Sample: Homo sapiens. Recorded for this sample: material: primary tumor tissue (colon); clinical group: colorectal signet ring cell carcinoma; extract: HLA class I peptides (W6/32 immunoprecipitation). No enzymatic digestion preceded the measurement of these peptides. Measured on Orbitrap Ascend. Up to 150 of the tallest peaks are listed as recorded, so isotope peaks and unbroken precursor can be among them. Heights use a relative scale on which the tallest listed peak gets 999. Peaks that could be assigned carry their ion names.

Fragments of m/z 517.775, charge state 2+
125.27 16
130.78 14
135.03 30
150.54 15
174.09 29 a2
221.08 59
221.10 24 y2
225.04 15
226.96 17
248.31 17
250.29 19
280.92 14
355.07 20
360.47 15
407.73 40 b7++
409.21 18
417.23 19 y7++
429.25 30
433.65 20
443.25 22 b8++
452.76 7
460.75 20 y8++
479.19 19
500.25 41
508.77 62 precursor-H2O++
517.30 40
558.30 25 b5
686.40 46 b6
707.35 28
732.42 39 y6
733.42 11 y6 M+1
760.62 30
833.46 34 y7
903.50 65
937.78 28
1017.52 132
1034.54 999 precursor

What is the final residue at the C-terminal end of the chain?
Methionine (M).

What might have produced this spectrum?
NSTVRKQAM
Conf.: 99%

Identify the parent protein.
Transformation/transcription domain-associated protein (TRRAP, Q9Y4A5), residues 1253 to 1261.

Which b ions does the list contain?
b5, b6, b7 and b8.

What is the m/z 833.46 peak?
The m/z 833.46 peak is y7, meaning the last 7 residues (TVRKQAM), charge 1+.